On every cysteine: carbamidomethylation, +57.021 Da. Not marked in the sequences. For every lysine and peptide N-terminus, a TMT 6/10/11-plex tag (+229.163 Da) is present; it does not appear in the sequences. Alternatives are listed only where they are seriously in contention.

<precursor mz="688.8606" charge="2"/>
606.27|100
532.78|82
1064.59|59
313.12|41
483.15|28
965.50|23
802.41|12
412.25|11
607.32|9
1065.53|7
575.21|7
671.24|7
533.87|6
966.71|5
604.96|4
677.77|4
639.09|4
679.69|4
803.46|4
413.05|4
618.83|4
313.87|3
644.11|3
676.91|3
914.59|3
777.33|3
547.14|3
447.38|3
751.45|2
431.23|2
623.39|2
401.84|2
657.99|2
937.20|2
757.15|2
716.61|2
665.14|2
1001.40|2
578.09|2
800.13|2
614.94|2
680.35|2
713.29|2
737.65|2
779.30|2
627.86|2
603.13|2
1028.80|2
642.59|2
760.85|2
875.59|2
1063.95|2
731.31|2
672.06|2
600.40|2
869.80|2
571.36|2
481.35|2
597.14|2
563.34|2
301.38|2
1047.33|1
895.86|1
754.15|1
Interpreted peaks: 313.12 y2; 412.25 y3 or b2-H2O; 575.21 y4; 713.29 b5-H2O; 777.33 y6; 802.41 b6; 803.46 b6 iso1; 965.50 b7; 1064.59 b8; 1065.53 b8 iso1
ID: AEGIMAYVFF
Match confidence: confident, 99%
Alternatives: none found
Mods: only the fixed ones; Elemental formula: C64[13C]4H98N11[15N]O16S; Monoisotopic mass: 1375.7049 Da; Mass error: +1.3 ppm; Intensity explained: 33%; Bonds covered: 4 of 9; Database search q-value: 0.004; Source protein: Arp2/3 complex 34 kDa subunit (PAPYR_7674, A0ABQ8UEU1); Protein positions: 181-190; Organism: Paratrimastix pyriformis; Neutral mass: 1375.707 Da; Peptide ends: one end was not made by the enzyme; Order taken from the database: A1-I4, M5-A6

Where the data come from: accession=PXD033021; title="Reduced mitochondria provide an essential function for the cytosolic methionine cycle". Source organism: Paratrimastix pyriformis. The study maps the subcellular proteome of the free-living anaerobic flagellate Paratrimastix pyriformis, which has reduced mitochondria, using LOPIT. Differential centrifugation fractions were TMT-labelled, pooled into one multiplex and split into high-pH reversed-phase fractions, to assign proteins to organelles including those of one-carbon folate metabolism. Conditions of this sample: material: cells; tmt channels: differential centrifugation subcellular fractions (LOPIT). The enzyme used for digestion was trypsin. MS2 spectra: CID, acquired on Orbitrap Fusion. Low-resolution MS/MS; allow 0.5 m/z on fragment masses.